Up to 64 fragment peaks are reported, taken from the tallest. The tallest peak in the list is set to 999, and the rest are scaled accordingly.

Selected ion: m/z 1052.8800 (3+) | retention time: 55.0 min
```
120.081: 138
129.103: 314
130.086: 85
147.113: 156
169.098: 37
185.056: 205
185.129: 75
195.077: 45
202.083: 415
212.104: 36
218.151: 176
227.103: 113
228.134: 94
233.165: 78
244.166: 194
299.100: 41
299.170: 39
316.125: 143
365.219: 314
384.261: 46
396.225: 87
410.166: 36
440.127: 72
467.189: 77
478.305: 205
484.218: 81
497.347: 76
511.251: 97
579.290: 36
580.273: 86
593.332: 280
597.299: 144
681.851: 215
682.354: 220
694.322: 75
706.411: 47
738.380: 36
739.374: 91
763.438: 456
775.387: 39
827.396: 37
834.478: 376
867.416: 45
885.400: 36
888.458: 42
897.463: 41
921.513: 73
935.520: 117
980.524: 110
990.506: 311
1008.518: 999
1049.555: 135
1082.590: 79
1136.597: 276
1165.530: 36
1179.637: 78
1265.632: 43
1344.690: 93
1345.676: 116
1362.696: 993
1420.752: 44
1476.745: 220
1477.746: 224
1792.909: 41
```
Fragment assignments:
m/z 147.113: y1 +K
m/z 218.151: y2 +A
m/z 365.219: y3 +F
m/z 478.305: y4 +I
m/z 593.332: y5 +D
m/z 706.411: y6 +L
m/z 763.438: y7 +G
m/z 834.478: y8 +A
m/z 935.520: y9 +T
m/z 1049.555: y10 +N
m/z 1136.597: y11 +S
m/z 1265.632: y12 +E
m/z 1362.696: y13 +P
m/z 681.851: y13^2
m/z 1477.746: y14 +N[Deamidated]
m/z 739.374: y14^2
m/z 129.103: y1-H2O
m/z 130.086: y1-NH3
m/z 1344.690: y13-H2O
m/z 1345.676: y13-NH3
m/z 1420.752: y26-NH3^2
m/z 185.129: int. LA
m/z 202.083: int. SN
m/z 227.103: int. PE
m/z 384.261: int. KLAA
m/z 120.081: F immonium
m/z 682.354: y13^2 M+1
Top hit: EAVLC[Carbamidomethyl]PPRYPKLAALN[Deamidated]PESNTAGLDIFAK (tentative); alternatively EAVLC[Carbamidomethyl]PPR[Deamidated]YPKLAALNPESNTAGLDIFAK (speculative); alternatively EAVLC[Carbamidomethyl]PPRYPKLAALNPESNTAGLDIFAK at M+1 (speculative)
Protein: Chloride intracellular channel protein 1 (CLIC1, O00299); Location: 85-113; Protein's organism: Homo sapiens; Observed mass: 3155.618 Da

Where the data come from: The sample was taken from Homo sapiens. Frag. method: HCD.